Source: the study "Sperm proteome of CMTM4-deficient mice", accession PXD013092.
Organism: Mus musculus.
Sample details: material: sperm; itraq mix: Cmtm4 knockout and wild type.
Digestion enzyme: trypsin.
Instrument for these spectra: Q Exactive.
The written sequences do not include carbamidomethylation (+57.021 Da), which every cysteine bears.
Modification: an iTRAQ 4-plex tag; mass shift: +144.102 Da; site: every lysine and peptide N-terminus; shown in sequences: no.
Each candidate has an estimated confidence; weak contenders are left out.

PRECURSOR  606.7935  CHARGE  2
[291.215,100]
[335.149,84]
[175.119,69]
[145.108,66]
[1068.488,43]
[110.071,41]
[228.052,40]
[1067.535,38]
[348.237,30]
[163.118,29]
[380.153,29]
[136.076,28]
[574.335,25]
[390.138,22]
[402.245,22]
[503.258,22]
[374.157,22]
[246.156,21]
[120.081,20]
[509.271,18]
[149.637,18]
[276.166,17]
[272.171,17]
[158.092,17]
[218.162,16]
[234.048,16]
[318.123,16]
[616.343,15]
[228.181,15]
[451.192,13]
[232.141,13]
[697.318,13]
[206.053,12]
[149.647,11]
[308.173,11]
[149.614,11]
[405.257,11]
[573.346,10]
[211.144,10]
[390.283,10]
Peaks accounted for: 175.12 = y1 | 335.15 = y2 | 246.16 = b1 | 503.26 = b3 | 616.34 = b4 | 158.09 = y1-NH3 | 318.12 = y2-NH3 | 218.16 = a1 | 120.08 = F immonium | 145.11 = intact tag
Suggested sequence: TQEIFN(+0.98)CR
Certainty: confident
PTMs: deamidation on N6
Formula: C48[13C]3H81N14[15N]O17S
Theoretical neutral mass: 1211.5727 Da
Precursor mass error: -0.2 ppm
Explained intensity: 33%
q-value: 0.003
Taxon: Mus musculus
Stretches of unproven order: Q2-E3, F5-N6